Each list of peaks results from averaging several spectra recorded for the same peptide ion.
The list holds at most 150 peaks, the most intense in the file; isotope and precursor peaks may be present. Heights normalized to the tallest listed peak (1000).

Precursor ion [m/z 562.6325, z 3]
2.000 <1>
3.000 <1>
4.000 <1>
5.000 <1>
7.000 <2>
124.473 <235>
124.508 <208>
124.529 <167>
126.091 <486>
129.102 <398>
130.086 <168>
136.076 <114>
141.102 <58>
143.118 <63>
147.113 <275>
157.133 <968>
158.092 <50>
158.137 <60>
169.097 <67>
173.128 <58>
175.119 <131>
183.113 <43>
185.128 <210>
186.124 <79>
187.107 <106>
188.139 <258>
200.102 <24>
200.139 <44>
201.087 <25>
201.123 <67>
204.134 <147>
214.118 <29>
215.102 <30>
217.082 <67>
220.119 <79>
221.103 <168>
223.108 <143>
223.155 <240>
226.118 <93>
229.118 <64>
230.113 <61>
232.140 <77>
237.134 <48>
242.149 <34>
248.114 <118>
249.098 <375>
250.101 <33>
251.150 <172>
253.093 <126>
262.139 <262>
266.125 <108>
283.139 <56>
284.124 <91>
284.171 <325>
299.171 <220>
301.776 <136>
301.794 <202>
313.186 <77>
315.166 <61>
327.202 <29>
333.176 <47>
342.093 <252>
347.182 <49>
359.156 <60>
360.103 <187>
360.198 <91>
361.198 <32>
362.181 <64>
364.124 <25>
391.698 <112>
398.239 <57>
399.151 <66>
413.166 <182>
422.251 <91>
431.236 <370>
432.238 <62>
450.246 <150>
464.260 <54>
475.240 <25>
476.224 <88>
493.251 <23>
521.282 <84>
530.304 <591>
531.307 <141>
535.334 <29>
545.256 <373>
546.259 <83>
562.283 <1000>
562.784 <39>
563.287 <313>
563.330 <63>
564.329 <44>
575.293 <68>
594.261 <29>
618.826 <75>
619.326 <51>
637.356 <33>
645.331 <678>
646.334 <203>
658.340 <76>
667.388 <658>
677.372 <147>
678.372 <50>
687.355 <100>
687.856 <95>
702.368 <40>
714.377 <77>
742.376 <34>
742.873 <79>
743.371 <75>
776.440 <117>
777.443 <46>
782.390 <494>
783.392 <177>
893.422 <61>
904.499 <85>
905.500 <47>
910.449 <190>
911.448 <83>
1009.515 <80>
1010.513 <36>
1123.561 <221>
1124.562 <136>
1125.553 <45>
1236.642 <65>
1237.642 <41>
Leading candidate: AIQHINVQHDVAQGR
Certainty: secure
Modified residues: none | Molecular formula: C71H116N26O22 | Calculated monoisotopic mass: 1684.8757 Da | Share of listed intensity explained: 41% | Bonds covered: 13 of 14 | Species: Escherichia coli | Order taken from the database: A1-I2
Fragment assignments: 157.13 (a2), 158.09 (y1-NH3), 158.14 (a2 isotope), 175.12 (y1), 185.13 (b2), 232.14 (y2), 299.17 (int. VAQ), 313.19 (b3), 327.20 (int. INV), 360.20 (y3), 361.20 (y3 isotope), 391.70 (y7++), 422.25 (a4), 431.24 (y4), 432.24 (y4 isotope), 450.25 (b4), 464.26 (int. HINV), 493.25 (int. QHIN), 521.28 (b9++), 530.30 (y5), 531.31 (y5 isotope), 618.83 (y11++), 619.33 (y11++ isotope), 645.33 (y6), 646.33 (y6 isotope), 677.37 (b6), 678.37 (b6 isotope), 687.36 (y12++), 687.86 (y12++ isotope), 742.38 (y13-H2O++), 742.87 (y13-NH3++), 743.37 (y13-NH3++ isotope), 776.44 (b7), 777.44 (b7 isotope), 782.39 (y7), 783.39 (y7 isotope), 893.42 (y8-NH3), 904.50 (b8), 905.50 (b8 isotope), 910.45 (y8), 911.45 (y8 isotope), 1009.52 (y9), 1010.51 (y9 isotope), 1123.56 (y10), 1124.56 (y10 isotope), 1125.55 (y10 2nd isotope), 1236.64 (y11), 1237.64 (y11 isotope)

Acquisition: The sample analysed here came from Escherichia coli. Fragment ions were generated by HCD.